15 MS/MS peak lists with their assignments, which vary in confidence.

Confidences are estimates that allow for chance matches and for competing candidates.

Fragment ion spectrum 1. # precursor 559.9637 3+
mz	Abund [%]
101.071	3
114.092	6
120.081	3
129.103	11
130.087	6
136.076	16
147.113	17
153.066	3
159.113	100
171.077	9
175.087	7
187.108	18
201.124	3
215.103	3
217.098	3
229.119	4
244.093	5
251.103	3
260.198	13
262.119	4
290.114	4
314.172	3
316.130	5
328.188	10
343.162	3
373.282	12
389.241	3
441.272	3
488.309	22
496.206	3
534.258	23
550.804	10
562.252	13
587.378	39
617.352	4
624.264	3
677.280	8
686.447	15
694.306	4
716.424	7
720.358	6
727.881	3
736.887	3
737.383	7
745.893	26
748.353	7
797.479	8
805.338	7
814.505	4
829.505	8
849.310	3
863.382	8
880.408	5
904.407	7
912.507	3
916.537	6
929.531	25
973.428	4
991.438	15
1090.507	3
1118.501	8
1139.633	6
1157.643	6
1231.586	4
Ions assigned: none made
What it could be: unknown
Observed mass: 1676.869 Da

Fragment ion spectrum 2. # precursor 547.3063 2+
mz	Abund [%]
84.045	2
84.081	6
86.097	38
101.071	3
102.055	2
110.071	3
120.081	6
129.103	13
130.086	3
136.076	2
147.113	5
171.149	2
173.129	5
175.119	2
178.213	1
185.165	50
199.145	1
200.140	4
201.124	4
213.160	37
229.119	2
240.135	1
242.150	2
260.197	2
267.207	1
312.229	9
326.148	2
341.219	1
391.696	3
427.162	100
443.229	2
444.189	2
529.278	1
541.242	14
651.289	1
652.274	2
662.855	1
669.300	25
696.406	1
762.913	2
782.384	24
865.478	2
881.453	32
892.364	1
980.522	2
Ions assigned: none made
What it could be: not identified
Observed mass: 1092.598 Da

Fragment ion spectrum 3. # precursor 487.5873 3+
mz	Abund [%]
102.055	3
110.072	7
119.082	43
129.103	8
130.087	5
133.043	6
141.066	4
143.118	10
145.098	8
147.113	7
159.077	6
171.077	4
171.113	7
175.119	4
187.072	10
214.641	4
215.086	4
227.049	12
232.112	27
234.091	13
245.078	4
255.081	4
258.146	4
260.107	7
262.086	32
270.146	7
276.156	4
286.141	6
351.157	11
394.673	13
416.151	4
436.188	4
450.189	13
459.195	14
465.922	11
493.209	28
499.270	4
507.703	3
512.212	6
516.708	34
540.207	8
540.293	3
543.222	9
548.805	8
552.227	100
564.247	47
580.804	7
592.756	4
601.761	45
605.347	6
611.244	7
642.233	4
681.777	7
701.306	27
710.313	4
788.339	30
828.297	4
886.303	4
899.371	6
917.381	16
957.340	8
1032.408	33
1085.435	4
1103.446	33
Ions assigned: none made
What it could be: unassigned
Observed mass: 1459.740 Da

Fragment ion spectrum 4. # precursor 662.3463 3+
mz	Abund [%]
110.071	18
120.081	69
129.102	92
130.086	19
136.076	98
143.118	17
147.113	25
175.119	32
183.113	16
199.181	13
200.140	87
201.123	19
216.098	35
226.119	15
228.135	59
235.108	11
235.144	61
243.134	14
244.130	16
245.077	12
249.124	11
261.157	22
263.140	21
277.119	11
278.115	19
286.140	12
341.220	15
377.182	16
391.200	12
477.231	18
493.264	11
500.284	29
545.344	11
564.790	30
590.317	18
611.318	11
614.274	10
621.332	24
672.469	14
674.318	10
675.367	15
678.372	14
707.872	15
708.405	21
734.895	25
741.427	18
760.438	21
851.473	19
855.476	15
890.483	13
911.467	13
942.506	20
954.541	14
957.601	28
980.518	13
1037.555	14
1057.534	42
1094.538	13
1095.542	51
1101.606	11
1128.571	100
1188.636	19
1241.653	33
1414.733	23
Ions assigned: none made
What it could be: unidentified
Observed mass: 1984.017 Da

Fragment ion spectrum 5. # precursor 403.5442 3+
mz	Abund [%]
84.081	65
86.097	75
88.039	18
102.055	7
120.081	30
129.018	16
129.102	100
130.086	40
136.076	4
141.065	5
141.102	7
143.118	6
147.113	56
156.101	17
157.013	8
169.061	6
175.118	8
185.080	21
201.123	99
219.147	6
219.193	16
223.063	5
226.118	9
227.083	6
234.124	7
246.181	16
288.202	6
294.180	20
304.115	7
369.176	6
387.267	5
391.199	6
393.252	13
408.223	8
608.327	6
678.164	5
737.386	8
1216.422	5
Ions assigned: none made
What it could be: unassigned
Observed mass: 1207.611 Da

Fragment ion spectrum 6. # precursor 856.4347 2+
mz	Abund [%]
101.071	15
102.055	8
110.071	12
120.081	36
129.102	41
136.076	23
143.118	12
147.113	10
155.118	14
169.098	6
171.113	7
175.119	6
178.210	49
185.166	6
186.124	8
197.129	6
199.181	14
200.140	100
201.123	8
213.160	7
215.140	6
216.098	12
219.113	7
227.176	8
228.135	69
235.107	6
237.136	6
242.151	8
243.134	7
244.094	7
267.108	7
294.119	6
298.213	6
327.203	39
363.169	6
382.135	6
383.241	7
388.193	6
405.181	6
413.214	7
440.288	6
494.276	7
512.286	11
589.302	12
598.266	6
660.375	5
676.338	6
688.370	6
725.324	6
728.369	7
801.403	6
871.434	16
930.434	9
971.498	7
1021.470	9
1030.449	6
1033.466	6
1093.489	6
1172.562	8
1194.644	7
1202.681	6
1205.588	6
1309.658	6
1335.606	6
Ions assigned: none made
What it could be: no reliable match
Observed mass: 1710.855 Da

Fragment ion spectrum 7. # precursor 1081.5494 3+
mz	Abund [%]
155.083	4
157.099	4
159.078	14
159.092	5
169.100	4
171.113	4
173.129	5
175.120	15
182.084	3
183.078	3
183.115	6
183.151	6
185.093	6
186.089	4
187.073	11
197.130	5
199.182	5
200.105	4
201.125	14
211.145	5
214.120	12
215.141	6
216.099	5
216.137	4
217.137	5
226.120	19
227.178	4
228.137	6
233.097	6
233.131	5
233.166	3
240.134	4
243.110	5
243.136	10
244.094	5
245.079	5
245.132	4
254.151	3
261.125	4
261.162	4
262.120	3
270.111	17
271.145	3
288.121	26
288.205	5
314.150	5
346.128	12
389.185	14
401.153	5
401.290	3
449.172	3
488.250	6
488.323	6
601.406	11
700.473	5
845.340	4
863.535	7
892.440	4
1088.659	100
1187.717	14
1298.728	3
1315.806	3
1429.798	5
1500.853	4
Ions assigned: none made
What it could be: none found
Observed mass: 3241.626 Da

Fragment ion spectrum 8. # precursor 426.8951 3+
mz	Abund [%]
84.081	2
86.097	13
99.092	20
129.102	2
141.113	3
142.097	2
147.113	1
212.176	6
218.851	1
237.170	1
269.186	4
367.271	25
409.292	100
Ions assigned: none made
What it could be: no peptide assigned
Observed mass: 1277.663 Da

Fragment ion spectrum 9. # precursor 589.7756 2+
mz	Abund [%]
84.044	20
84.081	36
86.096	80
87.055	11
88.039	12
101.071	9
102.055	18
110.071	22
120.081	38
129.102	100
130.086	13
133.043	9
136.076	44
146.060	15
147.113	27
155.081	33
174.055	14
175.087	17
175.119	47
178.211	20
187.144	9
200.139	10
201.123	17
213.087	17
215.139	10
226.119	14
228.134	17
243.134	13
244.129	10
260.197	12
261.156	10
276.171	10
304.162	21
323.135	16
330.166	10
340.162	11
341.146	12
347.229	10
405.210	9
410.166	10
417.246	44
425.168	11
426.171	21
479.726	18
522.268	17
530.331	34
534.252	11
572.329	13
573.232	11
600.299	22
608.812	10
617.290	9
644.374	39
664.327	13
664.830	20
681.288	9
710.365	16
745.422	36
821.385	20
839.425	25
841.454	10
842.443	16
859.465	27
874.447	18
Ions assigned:
- 84.044: immonium E-18
- 84.081: immonium K-17
- 86.096: immonium L/I
- 102.055: immonium E
- 175.119: y1
- 304.162: y2
- 417.246: y3
- 530.331: y4
What it could be:
1. KS(ph)S(ph)AILLER picked at isotope +2, firm
Formula: C44H83N13O20P2; Explained intensity: 23%; Observed mass: 1177.537 Da (M+2 peak)

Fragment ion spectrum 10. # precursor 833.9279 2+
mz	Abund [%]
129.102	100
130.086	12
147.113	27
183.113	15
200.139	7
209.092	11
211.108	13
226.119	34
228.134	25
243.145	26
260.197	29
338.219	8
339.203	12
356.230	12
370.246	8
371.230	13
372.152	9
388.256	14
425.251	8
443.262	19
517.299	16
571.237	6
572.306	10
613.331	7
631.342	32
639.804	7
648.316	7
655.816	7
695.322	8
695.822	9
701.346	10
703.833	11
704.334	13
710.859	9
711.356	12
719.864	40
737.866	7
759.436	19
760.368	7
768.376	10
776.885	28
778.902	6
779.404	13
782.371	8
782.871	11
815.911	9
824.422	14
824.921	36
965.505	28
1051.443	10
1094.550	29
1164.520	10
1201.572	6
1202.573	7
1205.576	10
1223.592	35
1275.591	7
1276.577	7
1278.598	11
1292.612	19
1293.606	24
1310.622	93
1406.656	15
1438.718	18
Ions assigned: none made
What it could be: unknown
Observed mass: 1665.841 Da

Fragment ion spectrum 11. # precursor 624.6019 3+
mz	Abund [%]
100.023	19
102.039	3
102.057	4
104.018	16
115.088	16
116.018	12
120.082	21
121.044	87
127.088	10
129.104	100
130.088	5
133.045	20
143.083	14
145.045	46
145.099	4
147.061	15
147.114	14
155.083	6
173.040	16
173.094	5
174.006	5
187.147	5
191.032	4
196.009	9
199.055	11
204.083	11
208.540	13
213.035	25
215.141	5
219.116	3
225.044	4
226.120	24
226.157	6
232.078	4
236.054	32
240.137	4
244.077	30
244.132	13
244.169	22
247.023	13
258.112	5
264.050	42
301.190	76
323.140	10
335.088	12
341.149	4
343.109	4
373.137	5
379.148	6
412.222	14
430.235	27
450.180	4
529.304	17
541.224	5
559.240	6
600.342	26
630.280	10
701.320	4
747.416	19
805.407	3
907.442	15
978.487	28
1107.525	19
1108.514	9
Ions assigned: none made
What it could be: not identified
Observed mass: 1870.784 Da

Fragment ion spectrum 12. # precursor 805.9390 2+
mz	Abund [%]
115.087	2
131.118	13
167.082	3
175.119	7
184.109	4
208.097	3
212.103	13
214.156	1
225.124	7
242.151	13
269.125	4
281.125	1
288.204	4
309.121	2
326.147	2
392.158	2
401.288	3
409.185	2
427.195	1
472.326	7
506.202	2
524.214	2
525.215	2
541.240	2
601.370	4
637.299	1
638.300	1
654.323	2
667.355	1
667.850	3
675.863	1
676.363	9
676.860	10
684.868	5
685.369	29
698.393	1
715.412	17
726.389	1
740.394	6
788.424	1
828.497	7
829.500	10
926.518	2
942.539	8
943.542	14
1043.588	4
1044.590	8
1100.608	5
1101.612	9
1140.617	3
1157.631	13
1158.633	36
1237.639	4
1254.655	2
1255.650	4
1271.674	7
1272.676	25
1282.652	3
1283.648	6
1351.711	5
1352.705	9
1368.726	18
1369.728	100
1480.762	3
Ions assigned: none made
What it could be: not identified
Observed mass: 1609.863 Da

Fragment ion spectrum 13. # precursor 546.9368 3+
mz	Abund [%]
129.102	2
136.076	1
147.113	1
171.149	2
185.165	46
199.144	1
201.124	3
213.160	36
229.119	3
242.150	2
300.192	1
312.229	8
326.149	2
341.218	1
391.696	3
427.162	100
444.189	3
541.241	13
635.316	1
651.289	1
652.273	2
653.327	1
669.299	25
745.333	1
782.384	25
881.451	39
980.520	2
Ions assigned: none made
What it could be: none found
Observed mass: 1637.789 Da

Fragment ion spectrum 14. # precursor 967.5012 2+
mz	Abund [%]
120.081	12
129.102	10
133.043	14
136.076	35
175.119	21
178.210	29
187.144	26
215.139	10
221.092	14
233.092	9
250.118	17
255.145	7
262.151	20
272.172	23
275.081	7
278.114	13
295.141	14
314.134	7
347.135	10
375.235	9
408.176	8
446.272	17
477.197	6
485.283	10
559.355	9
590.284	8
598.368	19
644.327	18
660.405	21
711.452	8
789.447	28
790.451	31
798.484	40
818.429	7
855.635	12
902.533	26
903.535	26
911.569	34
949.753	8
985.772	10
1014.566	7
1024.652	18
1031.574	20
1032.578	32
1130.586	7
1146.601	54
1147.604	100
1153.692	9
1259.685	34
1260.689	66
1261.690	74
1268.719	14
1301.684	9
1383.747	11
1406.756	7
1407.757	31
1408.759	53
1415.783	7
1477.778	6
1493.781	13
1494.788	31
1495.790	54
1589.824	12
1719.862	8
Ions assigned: none made
What it could be: unidentified
Observed mass: 1932.988 Da

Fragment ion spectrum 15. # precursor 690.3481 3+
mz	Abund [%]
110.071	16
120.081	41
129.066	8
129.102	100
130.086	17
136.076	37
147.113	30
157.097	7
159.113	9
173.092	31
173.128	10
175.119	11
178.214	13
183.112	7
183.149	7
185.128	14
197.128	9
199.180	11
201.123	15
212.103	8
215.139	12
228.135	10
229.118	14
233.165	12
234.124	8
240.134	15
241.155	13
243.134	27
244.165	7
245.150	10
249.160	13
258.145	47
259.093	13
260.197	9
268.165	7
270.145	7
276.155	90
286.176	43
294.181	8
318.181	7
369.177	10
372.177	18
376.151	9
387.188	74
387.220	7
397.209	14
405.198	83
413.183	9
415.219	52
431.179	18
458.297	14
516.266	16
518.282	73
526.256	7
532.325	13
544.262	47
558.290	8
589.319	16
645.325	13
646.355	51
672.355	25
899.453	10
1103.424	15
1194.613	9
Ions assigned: none made
What it could be: unassigned
Observed mass: 2068.022 Da

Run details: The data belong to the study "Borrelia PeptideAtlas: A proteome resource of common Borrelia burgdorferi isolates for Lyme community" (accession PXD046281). Species sampled: Borreliella burgdorferi. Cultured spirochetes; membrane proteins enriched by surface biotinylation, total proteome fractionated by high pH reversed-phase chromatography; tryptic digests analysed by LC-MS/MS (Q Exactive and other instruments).